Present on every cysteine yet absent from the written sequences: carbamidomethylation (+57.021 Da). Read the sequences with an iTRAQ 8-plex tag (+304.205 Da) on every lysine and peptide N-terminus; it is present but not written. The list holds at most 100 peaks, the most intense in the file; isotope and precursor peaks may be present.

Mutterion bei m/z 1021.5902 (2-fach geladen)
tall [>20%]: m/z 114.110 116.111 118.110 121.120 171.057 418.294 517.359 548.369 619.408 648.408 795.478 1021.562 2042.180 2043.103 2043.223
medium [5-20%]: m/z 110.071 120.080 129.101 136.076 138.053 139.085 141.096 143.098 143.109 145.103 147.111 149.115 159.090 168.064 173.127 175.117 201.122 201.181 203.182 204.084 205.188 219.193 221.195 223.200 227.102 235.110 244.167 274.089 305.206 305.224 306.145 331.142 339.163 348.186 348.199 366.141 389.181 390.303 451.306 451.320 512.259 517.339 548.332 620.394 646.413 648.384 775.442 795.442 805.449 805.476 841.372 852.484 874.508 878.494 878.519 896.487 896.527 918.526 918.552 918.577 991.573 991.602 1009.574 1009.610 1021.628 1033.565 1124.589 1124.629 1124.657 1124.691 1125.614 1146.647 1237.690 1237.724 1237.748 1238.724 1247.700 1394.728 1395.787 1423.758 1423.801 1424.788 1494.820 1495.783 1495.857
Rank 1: IVMFTIDIGEAPK
How sure: 99%
Lower-ranked matches: none close
Monoisotopic mass: 2041.1743 Da | Error: -4.1 ppm | From protein: GOLD domain-containing protein (TMED2, A0ABI7ZMR5) | Residues: 105-117 | Stretches of unproven order: G9-E10
Annotation: 114.110 tag reporter | 116.111 tag reporter | 118.110 tag reporter | 121.120 tag reporter | 390.303 a1 | 418.294 b1 | 451.320 y1 | 517.359 b2 | 548.369 y2 | 619.408 y3 | 648.408 b3 | 795.478 b4 | 805.476 y5 | 878.519 b5-18 | 896.527 b5 | 918.552 y6 | 991.602 b6-18 | 1009.610 b6 | 1033.565 y7 | 1124.629 b7 | 1146.647 y8 | 1237.724 b8 | 1238.724 b8 M+1 | 1247.700 y9 | 1395.787 a10 | 1423.801 b10 | 1494.820 b11 | 2042.180 p

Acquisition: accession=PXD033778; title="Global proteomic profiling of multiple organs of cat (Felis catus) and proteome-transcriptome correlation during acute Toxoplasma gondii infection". This sample is of Felis catus origin. Recorded for this sample: time: 7 days post-infection. Proteins were subjected to digestion with trypsin. The data come from TripleTOF 5600.